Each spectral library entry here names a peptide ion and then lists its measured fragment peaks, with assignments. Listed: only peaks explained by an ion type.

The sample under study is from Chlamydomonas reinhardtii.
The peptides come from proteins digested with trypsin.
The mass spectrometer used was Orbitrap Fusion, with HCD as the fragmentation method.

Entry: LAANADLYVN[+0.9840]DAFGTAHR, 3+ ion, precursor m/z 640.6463
    136.075 0.41 = immonium Y
    157.133 0.74 = a2
    185.128 0.48 = b2
    186.087 0.24 = int(AN)
    372.151 0.22 = int(ANAD)
    383.215 0.19 = y3
    392.181 0.19 = int(DLY)
    484.262 0.28 = y4
    495.224 0.36 = y9++
    541.283 0.48 = y5
    682.832 0.24 = y12++
    688.353 0.23 = y6
    759.389 0.41 = y7
    815.393 0.20 = b8-NH3
    868.403 0.28 = y16++
    874.416 0.28 = y8
    989.442 1.00 = y9
Certainty: almost certain, 99%